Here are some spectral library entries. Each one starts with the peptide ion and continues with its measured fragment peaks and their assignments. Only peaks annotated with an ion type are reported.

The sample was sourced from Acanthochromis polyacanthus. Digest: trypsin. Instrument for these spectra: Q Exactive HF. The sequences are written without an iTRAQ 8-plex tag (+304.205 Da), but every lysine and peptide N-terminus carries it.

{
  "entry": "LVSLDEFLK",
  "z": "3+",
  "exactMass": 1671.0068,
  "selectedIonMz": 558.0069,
  "data": {"102.06": [17, "imm E"],"173.13": [12, "internal SL-CO"],"201.12": [9, "internal SL"],"217.08": [3, "internal DE-CO"],"229.12": [8, "internal LD"],"245.08": [18, "internal DE"],"305.21": [21, "tag ion"],"316.15": [13, "internal SLD"],"390.30": [4, "a1+"],"418.29": [65, "b1+"],"451.32": [100, "y1+"],"489.37": [3, "a2+"],"517.36": [53, "b2+"],"564.40": [46, "y2+"],"586.39": [18, "b3-H2O+"],"604.39": [21, "b3+"],"699.47": [3, "b4-H2O+"],"711.46": [9, "y3+"],"717.48": [7, "b4+"],"832.51": [24, "b5+"],"933.55": [3, "a6+"],"961.54": [28, "b6+"],"1080.62": [3, "a7+"],"1108.61": [3, "b7+"]}
}
Match probability: 99%

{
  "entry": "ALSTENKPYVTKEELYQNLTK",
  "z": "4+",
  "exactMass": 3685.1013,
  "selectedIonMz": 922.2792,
  "data": {"136.08": [30, "imm Y"],"305.21": [72, "tag ion"],"376.25": [83, "b1+"],"451.32": [100, "y1+"],"489.33": [36, "b2+"],"552.36": [64, "y2+"],"576.36": [12, "b3+"],"665.45": [25, "y3+"],"676.90": [62, "b7++"],"779.50": [30, "y4+"],"806.45": [16, "b5+"],"856.49": [12, "b10++"],"907.54": [19, "y5+"],"1070.61": [19, "y6+"],"1167.67": [21, "y14++"]}
}
Match probability: 99%

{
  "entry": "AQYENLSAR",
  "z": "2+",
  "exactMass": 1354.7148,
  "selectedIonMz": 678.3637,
  "data": {"112.09": [8, "imm R-NH3"],"158.09": [27, "y1-NH3+"],"175.12": [100, "y1+"],"229.13": [7, "y2-NH3+"],"246.16": [9, "y2+"],"305.21": [11, "tag ion"],"316.16": [10, "y3-NH3+"],"348.25": [10, "a1+"],"376.25": [87, "b1+"],"504.30": [42, "b2+"],"543.28": [8, "y5-NH3+"],"560.31": [30, "y5+"],"796.41": [10, "b4+"],"852.42": [28, "y7+"],"910.45": [11, "b5+"],"962.46": [9, "y8-H2O+"],"980.48": [40, "y8+"]}
}
Match probability: 99%

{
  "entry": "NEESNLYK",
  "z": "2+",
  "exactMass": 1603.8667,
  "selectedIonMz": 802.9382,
  "data": {"136.08": [36, "imm Y"],"305.21": [34, "tag ion"],"391.26": [5, "a1+"],"419.25": [82, "b1+"],"451.31": [100, "y1+"],"520.30": [18, "a2+"],"548.29": [60, "b2+"],"614.38": [43, "y2+"],"649.35": [10, "a3+"],"677.33": [48, "b3+"],"727.46": [18, "y3+"],"746.36": [5, "b4-H2O+"],"764.37": [15, "b4+"],"841.50": [9, "y4+"],"860.40": [17, "b5-H2O+"],"878.41": [71, "b5+"],"928.53": [19, "y5+"],"963.50": [21, "a6+"],"973.49": [9, "b6-H2O+"],"991.50": [61, "b6+"],"1057.58": [11, "y6+"],"1154.56": [40, "b7+"],"1186.62": [12, "y7+"]}
}
Match probability: 99%